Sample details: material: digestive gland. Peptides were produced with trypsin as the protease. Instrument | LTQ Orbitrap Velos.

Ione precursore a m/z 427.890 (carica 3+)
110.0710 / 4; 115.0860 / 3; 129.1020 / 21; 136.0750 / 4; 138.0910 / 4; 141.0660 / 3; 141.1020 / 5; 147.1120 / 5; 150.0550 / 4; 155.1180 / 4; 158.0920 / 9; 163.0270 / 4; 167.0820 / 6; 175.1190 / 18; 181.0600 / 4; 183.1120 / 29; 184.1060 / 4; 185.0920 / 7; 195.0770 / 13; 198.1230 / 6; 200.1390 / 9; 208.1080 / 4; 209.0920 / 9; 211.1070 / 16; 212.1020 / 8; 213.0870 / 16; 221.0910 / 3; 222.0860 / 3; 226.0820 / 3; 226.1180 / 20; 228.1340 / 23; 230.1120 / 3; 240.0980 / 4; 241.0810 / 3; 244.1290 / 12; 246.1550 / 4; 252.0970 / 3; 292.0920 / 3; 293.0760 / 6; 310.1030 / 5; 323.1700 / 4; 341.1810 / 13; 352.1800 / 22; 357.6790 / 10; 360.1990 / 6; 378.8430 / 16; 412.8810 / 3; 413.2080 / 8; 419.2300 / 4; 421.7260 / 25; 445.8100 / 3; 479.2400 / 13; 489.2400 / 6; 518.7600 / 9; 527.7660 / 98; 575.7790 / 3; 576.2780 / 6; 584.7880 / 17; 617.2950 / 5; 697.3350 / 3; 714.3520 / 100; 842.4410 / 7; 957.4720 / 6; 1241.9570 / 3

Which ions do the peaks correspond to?
714.3520  y6
527.7660  y9++
421.7260  y7++
228.1340  b2
352.1800  y9+++
226.1180  int(PQ)
175.1190  y1
584.7880  y10++
211.1070  b2-NH3
213.0870  int(PD)
341.1810  int(PDK)
479.2400  y8++
244.1290  int(DK)
357.6790  y6++
158.0920  y1-NH3
518.7600  b9++
200.1390  a2
212.1020  int(NP)
185.0920  int(PD-CO)
842.4410  y7
957.4720  y8
198.1230  int(PQ-CO)
360.1990  y3
489.2400  y4
576.2780  y10-NH3++
617.2950  y5
184.1060  int(NP-CO)
246.1550  y2
575.7790  y10-H2O++

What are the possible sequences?
INPDKPQENAR
Estimated confidence: 99%